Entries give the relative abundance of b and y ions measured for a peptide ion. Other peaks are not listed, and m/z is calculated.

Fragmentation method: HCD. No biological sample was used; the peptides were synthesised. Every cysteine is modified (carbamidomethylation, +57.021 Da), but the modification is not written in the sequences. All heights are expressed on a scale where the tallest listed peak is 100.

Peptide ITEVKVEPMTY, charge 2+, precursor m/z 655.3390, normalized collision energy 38
182.081/100% [y1],
215.139/37% [b2],
283.129/83% [y2],
344.182/29% [b3],
414.169/4% [y3],
443.250/18% [b4],
448.758/3% [b8^2],
511.222/20% [y4],
571.345/7% [b5],
640.265/2% [y5],
670.413/22% [b6],
799.456/26% [b7],
867.428/6% [y7],
896.509/5% [b8],
966.496/3% [y8],
1027.549/6% [b9],
1095.539/3% [y9],
1196.587/2% [y10]

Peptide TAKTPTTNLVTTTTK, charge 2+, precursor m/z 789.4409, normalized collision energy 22
301.187/33% [b3],
402.235/50% [b4],
703.398/50% [y13^2],
1176.647/100% [y11],
1277.695/33% [y12]

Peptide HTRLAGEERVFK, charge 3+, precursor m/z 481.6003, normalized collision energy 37
147.113/44% [y1],
198.111/17% [b3^2],
239.114/10% [b2],
254.653/6% [b4^2],
294.181/20% [y2],
318.682/6% [b6^2],
383.204/9% [b7^2],
395.215/8% [b3],
525.776/33% [b9^2],
575.310/10% [b10^2],
579.336/10% [b5],
602.844/9% [y10^2],
636.358/19% [b6],
648.844/7% [b11^2],
653.367/100% [y11^2],
678.393/24% [y5],
765.400/13% [b7],
864.457/27% [y7],
894.443/8% [b8],
935.495/22% [y8],
1048.579/20% [y9]